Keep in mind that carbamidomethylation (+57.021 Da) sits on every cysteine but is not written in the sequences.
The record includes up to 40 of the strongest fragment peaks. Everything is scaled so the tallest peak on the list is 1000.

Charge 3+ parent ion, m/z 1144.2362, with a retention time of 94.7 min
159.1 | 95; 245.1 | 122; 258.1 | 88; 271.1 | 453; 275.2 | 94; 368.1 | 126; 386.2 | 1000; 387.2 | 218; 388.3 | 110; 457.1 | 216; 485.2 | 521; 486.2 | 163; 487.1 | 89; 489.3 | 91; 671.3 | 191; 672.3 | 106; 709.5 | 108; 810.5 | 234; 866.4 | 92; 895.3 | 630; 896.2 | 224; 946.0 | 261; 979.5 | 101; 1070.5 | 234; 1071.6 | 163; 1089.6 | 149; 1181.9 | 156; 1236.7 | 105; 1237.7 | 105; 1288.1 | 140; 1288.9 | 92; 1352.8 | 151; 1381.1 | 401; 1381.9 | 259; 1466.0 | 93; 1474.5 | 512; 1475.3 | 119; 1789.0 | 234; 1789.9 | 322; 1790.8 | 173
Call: (+27.99)-IEDVWGENVALTWTPPKDDGNAAITGYTIQK [40%] or other [60%]
Peak labels: 159.1 is W immonium, 271.1 is b2, 275.2 is y2, 368.1 is b3-H2O, 386.2 is b3, 387.2 is b3 13C, 388.3 is y3, 485.2 is b4, 486.2 is b4 13C, 489.3 is y4, 671.3 is b5, 672.3 is b5 13C, 709.5 is y6, 810.5 is y7, 895.3 is y17 2+, 946.0 is y18 2+, 1070.5 is b9, 1071.6 is b9 13C, 1236.7 is y12, 1288.1 is y24 2+, 1381.1 is y26 2+ or b26-H2O 2+, 1789.0 is y17, 1789.9 is y17 13C

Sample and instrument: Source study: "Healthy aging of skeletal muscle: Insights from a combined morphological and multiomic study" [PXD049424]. The sample was sourced from Homo sapiens. The sample: material: skeletal muscle biopsy; clinical group: healthy (no neuromuscular disorder); extract: whole tissue protein lysate, tryptic digest. Digestion of the proteins employed trypsin. The measurements used Orbitrap Fusion Lumos as the mass spectrometer and HCD for fragmentation. Low-resolution MS/MS; allow 0.5 m/z on fragment masses.